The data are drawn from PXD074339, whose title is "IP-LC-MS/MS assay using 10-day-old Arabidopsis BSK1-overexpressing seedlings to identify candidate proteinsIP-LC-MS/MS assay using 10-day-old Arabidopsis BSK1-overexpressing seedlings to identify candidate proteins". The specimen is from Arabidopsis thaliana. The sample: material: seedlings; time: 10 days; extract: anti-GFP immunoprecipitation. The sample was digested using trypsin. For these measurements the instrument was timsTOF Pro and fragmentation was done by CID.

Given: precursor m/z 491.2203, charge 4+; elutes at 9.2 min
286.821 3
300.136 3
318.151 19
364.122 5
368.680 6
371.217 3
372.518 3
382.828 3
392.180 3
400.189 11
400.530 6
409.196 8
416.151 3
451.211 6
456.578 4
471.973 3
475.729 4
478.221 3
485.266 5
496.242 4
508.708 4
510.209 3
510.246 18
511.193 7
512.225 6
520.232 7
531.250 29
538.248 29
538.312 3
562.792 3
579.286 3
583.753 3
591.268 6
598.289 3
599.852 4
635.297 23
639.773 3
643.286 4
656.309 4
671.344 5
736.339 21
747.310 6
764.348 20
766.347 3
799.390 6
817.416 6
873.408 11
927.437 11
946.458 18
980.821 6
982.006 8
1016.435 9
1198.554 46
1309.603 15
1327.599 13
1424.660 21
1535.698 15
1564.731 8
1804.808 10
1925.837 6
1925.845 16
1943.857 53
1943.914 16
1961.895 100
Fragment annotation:
b5 2+	318.151
y3-NH3	371.217
b3-NH3	392.180
y9 3+	400.189
b3	409.196
b7 2+	451.211
y4-NH3	485.266
b8 2+	508.708
a4	510.246
b4-H2O	520.232
y8 2+	531.250
b4	538.248
y9-NH3 2+	591.268
b5	635.297
y5-NH3	671.344
b6-NH3	747.310
b6	764.348
y6-H2O	799.390
y6	817.416
y7	946.458
b8	1016.435
y9	1198.554
y10-H2O	1309.603
y10	1327.599
y11	1424.660
y12-H2O	1535.698
p	1961.895
Putative peptide: HRDEPEHDEEWNRGR
Confidence in the match: 90%
Bonds covered: 7 of 14 | Precursor neutral mass: 1960.852 Da